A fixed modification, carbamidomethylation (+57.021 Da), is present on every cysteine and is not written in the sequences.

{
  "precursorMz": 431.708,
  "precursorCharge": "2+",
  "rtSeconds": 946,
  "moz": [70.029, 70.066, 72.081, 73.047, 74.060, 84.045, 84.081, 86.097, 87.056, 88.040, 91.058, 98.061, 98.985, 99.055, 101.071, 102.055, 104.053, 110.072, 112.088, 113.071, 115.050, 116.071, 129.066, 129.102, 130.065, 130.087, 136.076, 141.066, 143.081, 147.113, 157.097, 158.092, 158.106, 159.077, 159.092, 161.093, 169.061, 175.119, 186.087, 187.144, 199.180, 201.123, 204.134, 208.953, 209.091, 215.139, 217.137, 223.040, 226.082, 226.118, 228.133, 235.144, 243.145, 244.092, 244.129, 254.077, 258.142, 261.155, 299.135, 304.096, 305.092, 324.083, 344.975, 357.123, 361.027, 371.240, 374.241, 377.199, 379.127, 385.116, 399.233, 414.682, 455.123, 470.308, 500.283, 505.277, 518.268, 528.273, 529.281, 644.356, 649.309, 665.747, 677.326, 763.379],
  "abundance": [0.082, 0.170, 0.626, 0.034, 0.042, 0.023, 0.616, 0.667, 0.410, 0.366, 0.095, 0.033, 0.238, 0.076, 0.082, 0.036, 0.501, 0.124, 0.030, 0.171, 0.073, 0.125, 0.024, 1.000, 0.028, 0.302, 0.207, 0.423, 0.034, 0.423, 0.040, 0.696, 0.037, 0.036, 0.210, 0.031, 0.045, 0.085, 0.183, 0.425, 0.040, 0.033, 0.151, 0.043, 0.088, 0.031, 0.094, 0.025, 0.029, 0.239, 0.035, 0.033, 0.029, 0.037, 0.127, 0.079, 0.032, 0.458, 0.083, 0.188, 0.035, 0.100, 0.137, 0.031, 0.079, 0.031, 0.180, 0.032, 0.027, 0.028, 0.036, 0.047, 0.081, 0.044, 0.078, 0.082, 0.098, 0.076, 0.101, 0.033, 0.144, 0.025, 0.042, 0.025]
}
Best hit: NAGDMINK, high, 98%
Calculated mass: 861.4015 Da
Bond coverage: 5 of 7
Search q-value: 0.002
Measured neutral mass: 861.401 Da
Order not shown by the fragments: N1-A2, G3-D4
Explained peaks:
immonium K-NH3 84.081
immonium L/I 86.097
a1 87.056
immonium D 88.040
immonium M 104.053
y1-H2O 129.102
y1-NH3 130.087
y1 147.113
a2 158.092
b2-NH3 169.061
b2 186.087
b3-NH3 226.082
y2-H2O 243.145
int AGD 244.092
y2-NH3 244.129
y2 261.155
int GDM 304.096
y3 374.241
y4 505.277
y6 677.326

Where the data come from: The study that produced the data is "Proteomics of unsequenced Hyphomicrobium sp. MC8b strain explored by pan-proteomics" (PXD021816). The sample analysed here came from Hyphomicrobium sp. MC8b. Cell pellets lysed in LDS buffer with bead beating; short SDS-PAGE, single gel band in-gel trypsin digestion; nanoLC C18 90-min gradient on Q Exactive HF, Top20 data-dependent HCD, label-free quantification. Experimental condition: strain: MC8b; material: cells; medium: mineral minimal medium; time: exponential phase; genome: PRJEB40967. Digestion of the proteins employed trypsin. Source instrument: Q Exactive HF.